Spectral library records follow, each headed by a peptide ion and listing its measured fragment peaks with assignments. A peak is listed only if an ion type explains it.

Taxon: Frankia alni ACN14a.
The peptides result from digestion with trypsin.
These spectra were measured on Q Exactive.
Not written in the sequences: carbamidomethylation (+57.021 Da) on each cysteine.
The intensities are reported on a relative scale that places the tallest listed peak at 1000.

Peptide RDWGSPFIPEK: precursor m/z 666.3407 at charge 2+
<peaks>
• 120.081,170 "immonium F"
• 129.102,139 "y1-H2O"
• 130.086,94 "y1-NH3"
• 147.113,269 "y1"
• 258.146,82 "y2-H2O"
• 272.135,34 "b2"
• 276.156,121 "y2"
• 341.159,37 "b6-H2O 2+"
• 350.167,42 "b6 2+"
• 355.198,69 "y3-H2O"
• 373.208,1000 "y3"
• 486.293,40 "y4"
• 584.258,53 "b5-H2O"
• 602.266,96 "b5"
• 818.392,76 "a7"
• 846.389,393 "b7"
• 931.479,664 "a8"
• 959.475,601 "b8"
• 1185.567,62 "b10"
</peaks>
How sure: confident, 99%

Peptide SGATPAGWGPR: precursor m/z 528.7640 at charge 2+
<peaks>
• 74.061,186 "immonium T"
• 127.087,43 "internal GP-CO"
• 141.102,50 "internal PA-CO"
• 145.061,281 "b2"
• 145.097,109 "internal AT-CO"
• 155.082,94 "internal GP"
• 169.097,55 "internal PA"
• 173.092,219 "internal AT"
• 175.119,230 "y1"
• 216.098,406 "b3"
• 226.118,50 "internal PAG"
• 230.114,56 "internal GAT"
• 299.135,144 "b4-H2O"
• 317.145,141 "b4"
• 329.192,90 "y3"
• 370.695,305 "y7 2+"
• 412.214,53 "y8-H2O 2+"
• 421.217,68 "y8 2+"
• 447.734,74 "y9-H2O 2+"
• 519.756,55 "parent-H2O 2+"
• 572.294,167 "y5"
• 643.332,166 "y6"
• 740.384,1000 "y7"
• 841.434,73 "y8"
</peaks>
How sure: confident, 99%

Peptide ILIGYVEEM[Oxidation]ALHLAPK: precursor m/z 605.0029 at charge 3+
<peaks>
• 129.103,204 "y1-H2O"
• 130.086,45 "y1-NH3"
• 136.076,522 "immonium Y"
• 143.118,80 "internal IG-CO"
• 147.113,126 "y1"
• 171.113,66 "internal IG"
• 193.098,118 "internal GY-CO"
• 199.181,1000 "a2"
• 201.124,143 "internal VE-CO"
• 221.093,158 "internal GY"
• 226.155,90 "y2-H2O"
• 227.176,598 "b2"
• 229.118,125 "internal VE"
• 235.144,118 "internal YV-CO"
• 244.166,570 "y2"
• 263.138,47 "internal YV"
• 284.197,55 "internal LIG"
• 315.202,194 "y3"
• 320.161,89 "internal GYV"
• 334.176,198 "internal IGY"
• 428.287,86 "y4"
• 565.349,132 "y5"
• 568.791,63 "y10-H2O 2+"
• 627.329,87 "y11 2+"
• 737.373,109 "y13 2+"
• 749.472,97 "y7"
• 793.910,74 "y14 2+"
• 832.506,58 "y8-CH4SO"
• 896.503,78 "y8"
• 961.549,59 "y9-CH4SO"
• 1025.545,133 "y9"
• 1090.594,114 "y10-CH4SO"
• 1154.589,170 "y10"
• 1253.659,52 "y11"
</peaks>
How sure: confident, 99%

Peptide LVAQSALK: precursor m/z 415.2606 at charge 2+
<peaks>
• 72.082,258 "immonium V"
• 84.081,11 "immonium K-NH3"
• 86.097,760 "immonium L/I"
• 101.071,11 "immonium Q"
• 129.103,33 "y1-H2O"
• 130.086,21 "y1-NH3"
• 147.113,60 "y1"
• 185.165,1000 "a2"
• 200.103,69 "internal AQ"
• 213.160,187 "b2"
• 260.197,67 "y2"
• 269.124,27 "internal AQS-H2O"
• 272.160,23 "internal SAL"
• 287.135,33 "internal AQS"
• 331.235,38 "y3"
• 358.172,56 "internal AQSA"
• 418.266,133 "y4"
• 529.301,21 "y5-NH3"
• 546.326,38 "y5"
• 617.362,468 "y6"
• 716.428,42 "y7"
</peaks>
How sure: confident, 99%

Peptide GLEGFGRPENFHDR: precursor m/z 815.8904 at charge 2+
<peaks>
• 143.118,106 "a2"
• 171.113,55 "b2"
• 175.119,1000 "y1"
• 657.315,57 "y11-H2O 2+"
• 666.316,387 "y11 2+"
• 688.319,159 "y5"
• 717.368,119 "b7"
• 728.829,56 "b13 2+"
• 806.890,174 "parent-H2O 2+"
• 807.380,569 "parent-NH3 2+"
• 914.415,295 "y7"
• 943.465,98 "b9"
• 1204.577,39 "b11"
• 1456.662,460 "b13"
</peaks>
How sure: confident, 99%